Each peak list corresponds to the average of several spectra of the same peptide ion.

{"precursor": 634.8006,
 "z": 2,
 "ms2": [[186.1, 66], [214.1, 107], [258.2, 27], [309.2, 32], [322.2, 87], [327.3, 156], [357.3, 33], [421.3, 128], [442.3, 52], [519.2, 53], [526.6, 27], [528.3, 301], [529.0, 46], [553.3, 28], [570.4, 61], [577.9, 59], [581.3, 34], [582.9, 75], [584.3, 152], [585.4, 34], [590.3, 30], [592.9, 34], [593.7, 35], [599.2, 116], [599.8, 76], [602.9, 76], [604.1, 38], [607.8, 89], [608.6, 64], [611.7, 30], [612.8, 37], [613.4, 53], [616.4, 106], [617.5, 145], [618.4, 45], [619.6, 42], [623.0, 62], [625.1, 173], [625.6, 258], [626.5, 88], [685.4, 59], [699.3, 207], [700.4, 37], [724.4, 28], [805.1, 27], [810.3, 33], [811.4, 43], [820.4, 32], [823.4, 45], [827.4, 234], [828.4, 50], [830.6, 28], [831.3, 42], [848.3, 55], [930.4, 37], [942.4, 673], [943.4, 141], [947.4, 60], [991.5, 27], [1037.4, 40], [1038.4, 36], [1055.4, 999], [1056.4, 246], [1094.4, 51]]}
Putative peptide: NVLDQDYVM(ox)R
Probability correct: 99%
Alternative assignments: -
Modifications: oxidation on M9
Chemical formula: C53H85N15O19S
Explained intensity: 71%
Backbone bonds with an ion: 9 of 9
Source protein: Carbamoyl phosphate synthase arginine-specific large chain, mitochondrial (arg4, O94313)
Organism: Schizosaccharomyces pombe
Stretches of unproven order: none
Interpreted peaks:
| m/z | ion |
|---|---|
| 186.1 | a2 |
| 214.1 | b2 |
| 309.2 | b3-H2O |
| 322.2 | y2 |
| 327.3 | b3 |
| 421.3 | y3 |
| 442.3 | b4 |
| 528.3 | y8++ |
| 553.3 | b5-NH3 |
| 570.4 | b5 |
| 577.9 | y9++ |
| 584.3 | y4 |
| 585.4 | y4 iso1 |
| 625.6 | precursor-H2O++ |
| 685.4 | b6 |
| 699.3 | y5 |
| 700.4 | y5 iso1 |
| 810.3 | y6-NH3 |
| 820.4 | a7 |
| 827.4 | y6 |
| 828.4 | y6 iso1 |
| 831.3 | b7-NH3 |
| 848.3 | b7 |
| 930.4 | b8-NH3 |
| 942.4 | y7 |
| 943.4 | y7 iso1 |
| 947.4 | b8 |
| 1037.4 | y8-H2O |
| 1055.4 | y8 |
| 1056.4 | y8 iso1 |
| 1094.4 | b9 |

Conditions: Taxonomy: Schizosaccharomyces pombe. The fragments were produced by CID. Expect fragment mass errors of up to 0.5 m/z.